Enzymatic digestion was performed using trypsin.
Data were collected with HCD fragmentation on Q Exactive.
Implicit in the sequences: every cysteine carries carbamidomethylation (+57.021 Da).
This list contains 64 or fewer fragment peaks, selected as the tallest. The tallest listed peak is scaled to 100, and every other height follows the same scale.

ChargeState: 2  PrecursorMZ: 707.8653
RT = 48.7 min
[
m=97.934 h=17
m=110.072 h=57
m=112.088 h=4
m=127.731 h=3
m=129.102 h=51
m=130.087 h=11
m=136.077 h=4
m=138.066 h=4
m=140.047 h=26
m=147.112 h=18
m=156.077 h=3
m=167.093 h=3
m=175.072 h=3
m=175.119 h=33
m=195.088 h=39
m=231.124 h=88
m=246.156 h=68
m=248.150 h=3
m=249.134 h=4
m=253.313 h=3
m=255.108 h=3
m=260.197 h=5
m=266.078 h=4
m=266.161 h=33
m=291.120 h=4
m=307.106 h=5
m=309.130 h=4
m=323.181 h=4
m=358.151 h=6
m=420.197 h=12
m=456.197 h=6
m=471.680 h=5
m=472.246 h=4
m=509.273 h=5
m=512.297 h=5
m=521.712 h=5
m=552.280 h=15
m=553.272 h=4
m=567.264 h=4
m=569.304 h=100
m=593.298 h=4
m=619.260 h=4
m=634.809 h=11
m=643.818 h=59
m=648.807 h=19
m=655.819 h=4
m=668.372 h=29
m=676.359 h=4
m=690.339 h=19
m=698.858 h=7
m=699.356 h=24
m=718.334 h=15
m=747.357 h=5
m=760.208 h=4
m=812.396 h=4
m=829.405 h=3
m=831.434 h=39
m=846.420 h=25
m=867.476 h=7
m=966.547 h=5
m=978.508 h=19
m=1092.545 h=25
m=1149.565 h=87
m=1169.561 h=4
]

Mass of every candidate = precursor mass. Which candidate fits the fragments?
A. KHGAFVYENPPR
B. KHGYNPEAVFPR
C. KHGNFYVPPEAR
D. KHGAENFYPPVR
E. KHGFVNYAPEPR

Candidate C. Matching b and y ions: 6 for A, 6 for B, 15 for C, 6 for D and 8 for E.

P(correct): 99%
Interpreted peaks:
110.072 immonium H
112.088 immonium R-NH3
136.077 immonium Y
167.093 int HG-CO
175.119 y1
195.088 int HG
246.156 y2
248.150 b2-H2O
249.134 b2-NH3
266.161 b2
309.130 int HGN
323.181 b3
420.197 b4-NH3
456.197 int HGNF
472.246 y4
552.280 y5-NH3
567.264 b5-NH3
569.304 y5
634.809 y11-H2O++
643.818 y11++
668.372 y6
698.858 prec-H2O++
699.356 prec-NH3++
747.357 b6
829.405 b7-NH3
831.434 y7
846.420 b7
978.508 y8
1092.545 y9
1149.565 y10
1169.561 b10